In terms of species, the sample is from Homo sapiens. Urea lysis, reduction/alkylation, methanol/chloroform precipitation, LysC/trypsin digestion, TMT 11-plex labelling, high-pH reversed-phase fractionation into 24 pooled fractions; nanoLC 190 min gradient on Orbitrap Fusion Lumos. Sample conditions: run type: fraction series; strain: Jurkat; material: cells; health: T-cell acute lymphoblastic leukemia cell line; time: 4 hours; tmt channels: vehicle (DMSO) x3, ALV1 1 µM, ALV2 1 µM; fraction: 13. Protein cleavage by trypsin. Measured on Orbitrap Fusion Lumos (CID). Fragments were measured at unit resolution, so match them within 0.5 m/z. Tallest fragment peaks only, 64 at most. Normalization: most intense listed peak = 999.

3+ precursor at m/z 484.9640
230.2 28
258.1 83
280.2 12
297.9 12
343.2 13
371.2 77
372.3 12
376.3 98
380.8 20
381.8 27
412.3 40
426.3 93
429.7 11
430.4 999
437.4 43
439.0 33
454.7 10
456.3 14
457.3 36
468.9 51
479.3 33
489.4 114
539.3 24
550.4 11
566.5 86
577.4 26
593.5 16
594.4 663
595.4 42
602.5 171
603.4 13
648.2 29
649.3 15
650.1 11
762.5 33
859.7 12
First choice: (tmt)-LNHPC(cam)IIK(tmt) (99%)
Mods: a TMT 6/10/11-plex tag on the N-terminus, carbamidomethylation on C5 and a TMT 6/10/11-plex tag on K8 | Chemical formula: C60[13C]8H115N15[15N]2O15S | Cleavages seen: 7 of 7 | Taxon: Homo sapiens | Order not shown by the fragments: none
Ion assignments:
371.2,y7³⁺
376.3,y1
381.8,y4²⁺
426.3,b5²⁺
430.4,y5²⁺
457.3,b2
479.3,precursor-H2O³⁺
489.4,y2
539.3,b7²⁺
566.5,a3
577.4,b3-NH3
594.4,b3
595.4,b3+i
602.5,y3
603.4,y3+i
762.5,y4